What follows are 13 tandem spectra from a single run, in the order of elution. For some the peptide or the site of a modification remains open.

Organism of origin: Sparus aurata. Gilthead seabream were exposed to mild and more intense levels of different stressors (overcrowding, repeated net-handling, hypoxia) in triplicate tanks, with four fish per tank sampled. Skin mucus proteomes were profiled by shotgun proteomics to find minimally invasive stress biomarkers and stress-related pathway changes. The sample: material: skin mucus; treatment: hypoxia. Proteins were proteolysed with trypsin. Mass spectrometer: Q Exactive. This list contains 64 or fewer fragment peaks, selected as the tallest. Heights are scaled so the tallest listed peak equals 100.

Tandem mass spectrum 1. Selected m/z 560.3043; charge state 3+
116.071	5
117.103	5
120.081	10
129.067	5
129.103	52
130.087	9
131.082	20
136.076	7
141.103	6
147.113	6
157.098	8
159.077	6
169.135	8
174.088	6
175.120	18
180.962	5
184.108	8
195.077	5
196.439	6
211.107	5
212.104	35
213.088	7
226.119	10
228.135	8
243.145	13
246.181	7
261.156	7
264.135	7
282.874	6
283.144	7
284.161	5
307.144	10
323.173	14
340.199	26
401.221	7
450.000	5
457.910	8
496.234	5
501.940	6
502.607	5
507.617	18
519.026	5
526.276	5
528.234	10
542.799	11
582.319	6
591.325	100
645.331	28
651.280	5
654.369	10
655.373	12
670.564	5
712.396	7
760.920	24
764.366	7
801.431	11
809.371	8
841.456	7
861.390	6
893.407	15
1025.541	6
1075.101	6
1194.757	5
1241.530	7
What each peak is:
m/z 175.120: y1
m/z 801.431: y7
m/z 401.221: y7^2
m/z 542.799: y10^2
m/z 591.325: y11^2
m/z 655.373: y12^2
m/z 712.396: y13^2
m/z 760.920: y14^2
m/z 507.617: y14^3
m/z 159.077: b2
m/z 582.319: y11-H2O^2
m/z 131.082: a2
m/z 228.135: a3
m/z 284.161: SPV internal
m/z 340.199: PNK internal
Candidate: SAPNKPSPVPTNTGRR (90%)
Calculated monoisotopic mass: 1677.8911 Da
Organism: Sparus aurata

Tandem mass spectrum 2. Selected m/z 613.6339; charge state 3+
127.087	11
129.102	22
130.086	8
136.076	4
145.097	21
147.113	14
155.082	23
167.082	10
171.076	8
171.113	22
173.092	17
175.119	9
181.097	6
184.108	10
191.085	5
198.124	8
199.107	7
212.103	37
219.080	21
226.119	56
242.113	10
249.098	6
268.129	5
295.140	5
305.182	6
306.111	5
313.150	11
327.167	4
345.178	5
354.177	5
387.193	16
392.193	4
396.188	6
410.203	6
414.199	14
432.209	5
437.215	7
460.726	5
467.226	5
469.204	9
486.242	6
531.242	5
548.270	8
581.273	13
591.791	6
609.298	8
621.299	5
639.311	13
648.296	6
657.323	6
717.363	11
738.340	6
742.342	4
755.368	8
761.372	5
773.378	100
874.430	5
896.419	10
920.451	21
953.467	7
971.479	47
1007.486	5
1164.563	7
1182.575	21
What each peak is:
m/z 147.113: y1
m/z 305.182: y3
m/z 548.270: y5
m/z 773.378: y7
m/z 387.193: y7^2
m/z 874.430: y8
m/z 971.479: y9
m/z 486.242: y9^2
m/z 1182.575: y11
m/z 591.791: y11^2
m/z 173.092: b2
m/z 345.178: b4
m/z 432.209: b5
m/z 657.323: b7
m/z 129.102: y1-H2O
m/z 130.086: y1-NH3
m/z 531.242: y5-NH3
m/z 755.368: y7-H2O
m/z 953.467: y9-H2O
m/z 1164.563: y11-H2O
m/z 155.082: b2-H2O
m/z 226.119: b3-H2O
m/z 327.167: b4-H2O
m/z 414.199: b5-H2O
m/z 639.311: b7-H2O
m/z 145.097: a2
m/z 171.113: PT-CO internal
m/z 181.097: PT-H2O internal
m/z 184.108: PN-CO internal
m/z 199.107: PT internal
m/z 212.103: PN internal
m/z 295.140: SPQ-H2O internal
m/z 313.150: SPQ internal
m/z 354.177: PQQ internal
m/z 410.203: SPQP internal
m/z 437.215: PQPN internal
m/z 469.204: PQQN(+0.98) internal
Candidate: ATATSPQPNPTPQQN(+0.98)GTK (95%)
Calculated monoisotopic mass: 1837.8806 Da

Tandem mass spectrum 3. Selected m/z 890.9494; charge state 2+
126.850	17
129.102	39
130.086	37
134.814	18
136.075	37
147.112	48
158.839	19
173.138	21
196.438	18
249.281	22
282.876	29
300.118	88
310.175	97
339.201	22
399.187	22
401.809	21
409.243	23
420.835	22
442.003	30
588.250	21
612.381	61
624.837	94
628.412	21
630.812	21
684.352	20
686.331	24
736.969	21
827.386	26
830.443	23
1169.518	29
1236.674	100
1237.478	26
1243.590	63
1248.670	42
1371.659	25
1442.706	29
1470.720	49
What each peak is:
m/z 147.112: y1
m/z 310.175: y2
m/z 409.243: y3
m/z 1248.670: y11
m/z 624.837: y11^2
m/z 1243.590: b12
m/z 1371.659: b13
m/z 686.331: b13^2
m/z 1470.720: b14
m/z 129.102: y1-H2O
m/z 130.086: y1-NH3
m/z 300.118: b3-H2O
m/z 399.187: b4-H2O
m/z 136.075: imm Y
Candidate: DTTVDGLARGEQQVYK selected as M+1 (90%)
Calculated monoisotopic mass: 1778.8799 Da
Organism: Sparus aurata

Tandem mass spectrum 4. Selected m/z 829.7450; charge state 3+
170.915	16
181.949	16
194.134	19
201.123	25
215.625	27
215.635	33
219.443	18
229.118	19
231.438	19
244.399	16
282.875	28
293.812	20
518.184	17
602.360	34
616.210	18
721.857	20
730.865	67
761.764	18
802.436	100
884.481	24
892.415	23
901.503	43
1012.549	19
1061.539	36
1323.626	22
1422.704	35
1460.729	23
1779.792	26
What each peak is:
m/z 602.360: y6
m/z 802.436: y8
m/z 901.503: y9
m/z 1061.539: y10
m/z 229.118: b2
m/z 884.481: b8
m/z 201.123: a2
Candidate: VEQ(+0.98)AVRVTQNNDAC(+57.02)VAETLAAAR (70%); VEQAVRVTQ(+0.98)NNDAC(+57.02)VAETLAAAR (10%); VEQAVRVTQNN(+0.98)DAC(+57.02)VAETLAAAR (5%); VEQAVRVTQN(+0.98)NDAC(+57.02)VAETLAAAR (5%)
Organism: Sparus aurata

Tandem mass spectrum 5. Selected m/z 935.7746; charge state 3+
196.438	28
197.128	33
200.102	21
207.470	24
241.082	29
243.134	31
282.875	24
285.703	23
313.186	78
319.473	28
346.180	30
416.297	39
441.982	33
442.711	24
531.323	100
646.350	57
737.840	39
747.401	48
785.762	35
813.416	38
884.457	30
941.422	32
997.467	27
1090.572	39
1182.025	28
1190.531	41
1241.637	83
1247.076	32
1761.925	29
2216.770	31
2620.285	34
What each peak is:
m/z 416.297: y3
m/z 531.323: y4
m/z 646.350: y5
m/z 747.401: y6
m/z 1090.572: y9
m/z 1190.531: y19^2
m/z 1247.076: y20^2
m/z 313.186: b3
m/z 200.102: AQ internal
m/z 243.134: LE internal
Candidate: IAQLEEELEEEQC(+57.02)NTELTN(+0.98)DRLK (90%)
Calculated monoisotopic mass: 2804.3022 Da
Organism: Sparus aurata

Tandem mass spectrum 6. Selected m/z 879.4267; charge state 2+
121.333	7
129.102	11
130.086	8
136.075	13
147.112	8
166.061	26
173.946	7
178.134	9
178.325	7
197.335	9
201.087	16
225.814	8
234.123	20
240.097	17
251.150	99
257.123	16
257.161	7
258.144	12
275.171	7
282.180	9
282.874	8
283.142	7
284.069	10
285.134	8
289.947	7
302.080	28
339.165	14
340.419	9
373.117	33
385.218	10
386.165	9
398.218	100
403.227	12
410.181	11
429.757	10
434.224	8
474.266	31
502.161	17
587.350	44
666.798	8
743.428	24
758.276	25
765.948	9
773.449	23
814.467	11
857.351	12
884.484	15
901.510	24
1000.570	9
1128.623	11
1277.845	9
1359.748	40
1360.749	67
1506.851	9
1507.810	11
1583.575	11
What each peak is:
m/z 147.112: y1
m/z 275.171: y2
m/z 403.227: y3
m/z 474.266: y4
m/z 587.350: y5
m/z 773.449: y7
m/z 901.510: y8
m/z 1000.570: y9
m/z 302.080: b3
m/z 373.117: b4
m/z 502.161: b5
m/z 758.276: b7
m/z 857.351: b8
m/z 129.102: y1-H2O
m/z 130.086: y1-NH3
m/z 257.161: y2-H2O
m/z 258.144: y2-NH3
m/z 385.218: y3-H2O
m/z 884.484: y8-NH3
m/z 284.069: b3-H2O
m/z 386.165: EQQ internal
Candidate: C(+39.99)SAAEQQVQSVLAQQK (70%)

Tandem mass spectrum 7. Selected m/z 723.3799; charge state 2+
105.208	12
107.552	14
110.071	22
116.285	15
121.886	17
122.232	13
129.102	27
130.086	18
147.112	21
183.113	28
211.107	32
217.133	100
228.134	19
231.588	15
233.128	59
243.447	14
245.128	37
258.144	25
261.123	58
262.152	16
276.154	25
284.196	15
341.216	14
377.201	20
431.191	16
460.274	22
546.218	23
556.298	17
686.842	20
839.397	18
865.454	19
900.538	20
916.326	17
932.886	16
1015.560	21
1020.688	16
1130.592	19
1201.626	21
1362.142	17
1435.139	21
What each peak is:
m/z 147.112: y1
m/z 276.154: y2
m/z 460.274: y4
m/z 900.538: y8
m/z 1015.560: y9
m/z 1130.592: y10
m/z 1201.626: y11
m/z 245.128: b2
m/z 431.191: b4
m/z 546.218: b5
m/z 129.102: y1-H2O
m/z 130.086: y1-NH3
m/z 258.144: y2-H2O
m/z 217.133: a2
m/z 284.196: LVA internal
Candidate: PFADDEVLVAIEK (99%)
Calculated monoisotopic mass: 1444.7450 Da
Organism: Sparus aurata

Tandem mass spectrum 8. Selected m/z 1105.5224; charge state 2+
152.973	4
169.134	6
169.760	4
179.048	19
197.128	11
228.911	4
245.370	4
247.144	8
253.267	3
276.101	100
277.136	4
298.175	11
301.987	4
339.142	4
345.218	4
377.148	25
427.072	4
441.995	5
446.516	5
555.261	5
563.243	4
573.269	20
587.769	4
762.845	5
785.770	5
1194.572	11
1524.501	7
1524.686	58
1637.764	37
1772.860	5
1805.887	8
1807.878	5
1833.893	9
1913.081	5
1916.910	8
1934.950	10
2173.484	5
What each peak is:
m/z 179.048: y1
m/z 276.101: y2
m/z 377.148: y3
m/z 573.269: y5
m/z 247.144: b2
m/z 1194.572: b10
m/z 1524.686: b13
m/z 762.845: b13^2
m/z 1637.764: b14
m/z 1833.893: b16
m/z 1934.950: b17
m/z 555.261: y5-H2O
m/z 1805.887: a16
m/z 169.134: PV-CO internal
m/z 197.128: PV internal
m/z 298.175: PVT internal
Candidate: VFIFQAC(+57.02)RGDQSDIPVTPC(+57.02) (90%)
Calculated monoisotopic mass: 2209.0296 Da
Organism: Sparus aurata

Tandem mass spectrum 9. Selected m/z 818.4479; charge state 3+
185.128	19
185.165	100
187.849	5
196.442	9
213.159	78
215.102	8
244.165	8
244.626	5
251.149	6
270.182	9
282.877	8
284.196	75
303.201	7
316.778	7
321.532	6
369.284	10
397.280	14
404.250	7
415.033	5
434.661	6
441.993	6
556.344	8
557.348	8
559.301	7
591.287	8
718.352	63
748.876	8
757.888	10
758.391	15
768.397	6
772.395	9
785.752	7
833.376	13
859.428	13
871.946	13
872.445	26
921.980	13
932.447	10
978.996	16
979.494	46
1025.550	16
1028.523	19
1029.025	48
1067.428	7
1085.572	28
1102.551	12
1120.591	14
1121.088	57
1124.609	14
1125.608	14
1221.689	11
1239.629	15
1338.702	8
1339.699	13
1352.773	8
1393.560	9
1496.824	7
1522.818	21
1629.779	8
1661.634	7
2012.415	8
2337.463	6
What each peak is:
m/z 303.201: y3
m/z 404.250: y4
m/z 718.352: y7
m/z 833.376: y8
m/z 932.447: y9
m/z 757.888: y14^2
m/z 1629.779: y15
m/z 871.946: y16^2
m/z 978.996: y18^2
m/z 1028.523: y19^2
m/z 1120.591: y21^2
m/z 213.159: b2
m/z 284.196: b3
m/z 397.280: b4
m/z 748.876: y14-H2O^2
m/z 185.165: a2
m/z 369.284: a4
m/z 185.128: AI internal
m/z 215.102: VD internal
m/z 758.391: y14^2 iso1
m/z 872.445: y16^2 iso1
m/z 979.494: y18^2 iso1
m/z 1029.025: y19^2 iso1
m/z 1121.088: y21^2 iso1
Candidate: LVAIVDVIDQNRALVDGPC(+57.02)TGVK selected as M+1 (98%)
Calculated monoisotopic mass: 2451.3155 Da
Organism: Sparus aurata

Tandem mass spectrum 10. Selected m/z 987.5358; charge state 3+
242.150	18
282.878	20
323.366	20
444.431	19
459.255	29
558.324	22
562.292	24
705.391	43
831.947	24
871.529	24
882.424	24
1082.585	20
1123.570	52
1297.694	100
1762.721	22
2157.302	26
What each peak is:
m/z 459.255: y4
m/z 558.324: y5
m/z 871.529: y8
m/z 1297.694: y12
m/z 242.150: b2
m/z 1123.570: b11
m/z 562.292: b11^2
m/z 831.947: b16^2
Candidate: LQGLSHASTIDILQNAPDDVTLVVSQPK selected as M+1 (60%)

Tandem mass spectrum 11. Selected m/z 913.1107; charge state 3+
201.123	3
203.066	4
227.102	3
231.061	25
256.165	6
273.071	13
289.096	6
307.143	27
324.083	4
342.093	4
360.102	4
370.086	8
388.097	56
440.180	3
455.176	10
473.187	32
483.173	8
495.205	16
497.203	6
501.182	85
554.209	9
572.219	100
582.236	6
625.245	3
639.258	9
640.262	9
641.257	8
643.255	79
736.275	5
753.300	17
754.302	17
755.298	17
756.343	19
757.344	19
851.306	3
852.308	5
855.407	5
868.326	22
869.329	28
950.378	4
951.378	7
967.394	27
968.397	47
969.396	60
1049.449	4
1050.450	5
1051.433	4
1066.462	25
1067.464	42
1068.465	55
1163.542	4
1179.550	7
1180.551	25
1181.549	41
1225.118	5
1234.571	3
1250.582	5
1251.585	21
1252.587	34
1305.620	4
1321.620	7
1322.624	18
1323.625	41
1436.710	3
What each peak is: nothing assigned
Candidate: no peptide assigned

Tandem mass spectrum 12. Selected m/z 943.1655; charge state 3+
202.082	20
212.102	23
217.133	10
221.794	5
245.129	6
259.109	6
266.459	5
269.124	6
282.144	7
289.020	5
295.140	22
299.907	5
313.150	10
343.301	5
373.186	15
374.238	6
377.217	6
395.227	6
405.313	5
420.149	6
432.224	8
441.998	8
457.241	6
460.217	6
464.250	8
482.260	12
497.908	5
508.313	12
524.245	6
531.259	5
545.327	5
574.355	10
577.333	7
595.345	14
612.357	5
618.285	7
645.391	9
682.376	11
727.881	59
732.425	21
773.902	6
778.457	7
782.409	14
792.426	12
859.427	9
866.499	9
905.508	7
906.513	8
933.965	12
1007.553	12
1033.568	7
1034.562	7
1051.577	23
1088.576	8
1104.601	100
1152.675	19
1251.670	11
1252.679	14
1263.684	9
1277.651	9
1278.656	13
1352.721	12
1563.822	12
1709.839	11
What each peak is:
m/z 374.238: y3
m/z 574.355: y5
m/z 645.391: y6
m/z 732.425: y7
m/z 1007.553: y9
m/z 1104.601: y10
m/z 1251.670: y11
m/z 1352.721: y12
m/z 1563.822: y14
m/z 782.409: y14^2
m/z 282.144: b3
m/z 482.260: b5
m/z 595.345: b6
m/z 682.376: b7
m/z 866.499: b9
m/z 1051.577: b12
m/z 773.902: y14-NH3^2
m/z 464.250: b5-H2O
m/z 577.333: b6-H2O
m/z 905.508: b10-H2O
m/z 1033.568: b12-H2O
m/z 212.102: PN internal
m/z 217.133: FP-CO internal
m/z 245.129: FP internal
m/z 295.140: PNT-H2O internal
m/z 313.150: PNT internal
m/z 373.186: PFQ internal
m/z 395.227: PPSL internal
m/z 460.217: PNTF internal
m/z 508.313: PPSLI internal
m/z 524.245: PNPNT internal
m/z 531.259: PFQSA internal
m/z 618.285: PFQSAS internal
m/z 906.513: b10-H2O iso1
m/z 1034.562: b12-H2O iso1
m/z 1252.679: y11 iso1
Candidate: SPPSLISLAGGAPNPNTFPFQSASIQVK selected as M+2 (85%); SPPSLISLAGGAPN(+0.98)PNTFPFQSASIQVK selected as M+1 (15%)
The extra dalton could be deamidation or an isotope peak.
Calculated monoisotopic mass: 2824.4759 Da
Organism: Sparus aurata

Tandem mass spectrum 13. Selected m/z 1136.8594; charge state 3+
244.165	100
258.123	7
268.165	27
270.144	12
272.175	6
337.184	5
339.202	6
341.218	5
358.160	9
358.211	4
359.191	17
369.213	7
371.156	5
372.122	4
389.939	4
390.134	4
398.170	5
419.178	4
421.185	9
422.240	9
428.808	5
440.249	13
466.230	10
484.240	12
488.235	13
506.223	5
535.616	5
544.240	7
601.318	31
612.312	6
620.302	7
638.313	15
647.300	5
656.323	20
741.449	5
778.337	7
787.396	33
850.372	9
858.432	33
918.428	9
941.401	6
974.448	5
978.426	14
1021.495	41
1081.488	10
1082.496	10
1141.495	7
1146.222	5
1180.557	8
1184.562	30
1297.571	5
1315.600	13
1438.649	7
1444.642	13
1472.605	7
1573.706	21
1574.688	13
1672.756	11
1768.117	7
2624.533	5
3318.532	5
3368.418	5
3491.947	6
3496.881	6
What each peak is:
m/z 244.165: y2
m/z 359.191: y3
m/z 488.235: y4
m/z 601.318: y5
m/z 787.396: y6
m/z 858.432: y7
m/z 1021.495: y8
m/z 1184.562: y9
m/z 1315.600: y10
m/z 1444.642: y11
m/z 1672.756: y13
m/z 1141.495: y19^2
m/z 270.144: b3
m/z 369.213: b4
m/z 440.249: b5
m/z 656.323: b7
m/z 778.337: y12-H2O^2
m/z 422.240: b5-H2O
m/z 638.313: b7-H2O
m/z 341.218: a4
m/z 258.123: AW internal
m/z 268.165: APV internal
m/z 339.202: APVA internal
m/z 358.160: VEE internal
m/z 358.211: PFL internal
m/z 372.122: EEM-H2O internal
m/z 390.134: EEM internal
m/z 398.170: YYA internal
m/z 421.185: YAW internal
m/z 484.240: PVASE internal
m/z 506.223: NYVE internal
m/z 544.240: WLED internal
Candidate: TAPVASEPFLNGTSSNYVEEMYYAWLEDPK (99%)
Calculated monoisotopic mass: 3407.5544 Da
Organism: Sparus aurata